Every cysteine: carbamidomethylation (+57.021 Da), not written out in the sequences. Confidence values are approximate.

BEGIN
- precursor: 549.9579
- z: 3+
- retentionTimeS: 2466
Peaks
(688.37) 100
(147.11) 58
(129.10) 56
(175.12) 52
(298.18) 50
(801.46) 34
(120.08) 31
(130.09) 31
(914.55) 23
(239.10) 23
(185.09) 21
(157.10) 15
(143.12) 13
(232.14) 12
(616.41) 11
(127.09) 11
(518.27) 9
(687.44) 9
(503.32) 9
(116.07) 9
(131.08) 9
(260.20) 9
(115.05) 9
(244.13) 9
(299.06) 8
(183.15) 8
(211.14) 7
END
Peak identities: 147.11 [y1 +K], 260.20 [y2 +I], 503.32 [y5 +TAA], 616.41 [y6 +I], 687.44 [y7 +A], 115.05 [b2 +GG], 129.10 [y1-H2O], 130.09 [y1-NH3], 244.13 [int. TAA]
Candidate sequences:
* GGPGM(ox)REM(ox)LAITAAIK: 0.90
PTMs: oxidation on M5 and oxidation on M8
Chemical formula: C69H122N20O22S2
Calculated mass: 1646.8484 Da
Share of listed intensity explained: 32%

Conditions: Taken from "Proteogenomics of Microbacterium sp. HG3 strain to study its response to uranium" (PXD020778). The sample material stems from Microbacterium sp. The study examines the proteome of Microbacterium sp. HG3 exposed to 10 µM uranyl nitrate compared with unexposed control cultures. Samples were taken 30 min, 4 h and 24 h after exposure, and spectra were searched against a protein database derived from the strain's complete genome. Recorded for this sample: strain: HG3. Enzyme used for proteolysis: trypsin. Analysis was carried out on Q Exactive HF.